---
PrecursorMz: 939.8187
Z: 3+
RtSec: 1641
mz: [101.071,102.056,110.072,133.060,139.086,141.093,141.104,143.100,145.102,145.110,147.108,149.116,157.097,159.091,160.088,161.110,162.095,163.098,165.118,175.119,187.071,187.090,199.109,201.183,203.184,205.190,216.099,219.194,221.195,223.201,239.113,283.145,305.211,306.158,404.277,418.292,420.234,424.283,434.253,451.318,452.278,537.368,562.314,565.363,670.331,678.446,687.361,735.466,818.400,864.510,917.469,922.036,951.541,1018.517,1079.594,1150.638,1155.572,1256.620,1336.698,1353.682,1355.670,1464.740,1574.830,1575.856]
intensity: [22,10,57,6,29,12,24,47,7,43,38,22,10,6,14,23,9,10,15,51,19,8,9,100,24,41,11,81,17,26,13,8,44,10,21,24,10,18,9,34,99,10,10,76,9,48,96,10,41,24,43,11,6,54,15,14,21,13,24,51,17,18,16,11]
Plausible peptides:
1. [iTRAQ8plex]-FIIGESQAGEQPTHTVMPGQVMR	near certain, 99%
Elemental formula: C115[13C]7H197N34[15N]O37S2 | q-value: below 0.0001 | Neutral mass: 2816.434 Da | Order not shown by the fragments: G9-E10, P18-V21
Peaks accounted for: {"y1": 175.119, "y2": 306.158, "y6": 687.361, "y7": 818.400, "y8": 917.469, "y9": 1018.517, "y10": 1155.572, "y11": 1256.620, "y12": 1353.682, "b1": 452.278, "b2": 565.363, "b3": 678.446, "b4": 735.466, "b5": 864.510, "b6": 951.541, "b7": 1079.594, "b8": 1150.638, "b10": 1336.698, "b11": 1464.740, "y6-17": 670.331, "a1": 424.283, "a2": 537.368, "GE internal": 187.071, "PT internal": 199.109, "SQ internal": 216.099, "TH internal": 239.113, "imm. Q": 101.071, "imm. E": 102.056, "imm. H": 110.072, "whole tag": 305.211}

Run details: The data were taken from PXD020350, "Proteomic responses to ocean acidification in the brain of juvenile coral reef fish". The sample was prepared from Acanthochromis polyacanthus. The sample: material: whole brain; time: juvenile, 5 weeks old; extract: protein, tryptic peptides, SCX fractionated; mixed channels: control and elevated CO2 (short-term, long-term, inter-generational) for sensitive and tolerant parental phenotypes. Protein cleavage by trypsin. Note that the instrument was Q Exactive HF.